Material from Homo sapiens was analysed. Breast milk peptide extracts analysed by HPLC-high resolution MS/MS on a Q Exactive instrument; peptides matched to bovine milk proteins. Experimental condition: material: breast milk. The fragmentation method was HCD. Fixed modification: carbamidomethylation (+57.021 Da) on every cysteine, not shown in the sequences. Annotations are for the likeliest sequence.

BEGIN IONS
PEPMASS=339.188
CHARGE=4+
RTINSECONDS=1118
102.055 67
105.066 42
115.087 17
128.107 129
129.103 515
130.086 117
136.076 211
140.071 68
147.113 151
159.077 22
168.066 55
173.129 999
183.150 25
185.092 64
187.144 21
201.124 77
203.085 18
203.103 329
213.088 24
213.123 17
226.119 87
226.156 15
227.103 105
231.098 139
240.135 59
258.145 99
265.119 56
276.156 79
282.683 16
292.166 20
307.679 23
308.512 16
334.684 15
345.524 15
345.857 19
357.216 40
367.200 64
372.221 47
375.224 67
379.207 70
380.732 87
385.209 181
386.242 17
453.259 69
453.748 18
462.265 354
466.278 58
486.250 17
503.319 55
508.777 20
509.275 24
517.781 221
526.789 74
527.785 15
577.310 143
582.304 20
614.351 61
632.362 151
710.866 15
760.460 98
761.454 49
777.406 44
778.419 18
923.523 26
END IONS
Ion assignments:
147.113  y1 +K
276.156  y2 +E
375.224  y3 +V
503.319  y4 +K
632.362  y5 +Q[+0.9840]
760.460  y6 +K
380.732  y6++
923.523  y7 +Y
462.265  y7++
308.512  y7+++
526.789  y8++ +E
577.310  y9++ +T
385.209  y9+++
201.124  b2 +SI
129.103  y1-H2O
130.086  y1-NH3
258.145  y2-H2O
357.216  y3-H2O
614.351  y5-H2O
307.679  y5-H2O++
372.221  y6-NH3++
453.259  y7-H2O++
453.748  y7-NH3++
517.781  y8-H2O++
173.129  a2
334.684  parent-H2O++++
203.103  internal-TE-CO
213.088  internal-TE-H2O
231.098  internal-TE
292.166  internal-YK
386.242  internal-KQ[+0.9840]K
102.055  imm(E)
136.076  imm(Y)
Peptide call: SITEYKQ[+0.9840]KVEK (confidence 0.99)
PTMs: deamidation on Q7; Chemical formula: C60H100N14O21; Monoisotopic mass: 1352.7187 Da; Intensity explained: 78%; Taxon: Homo sapiens; Measured neutral mass: 1352.723 Da; Order not fixed by the main ion series: S1-I2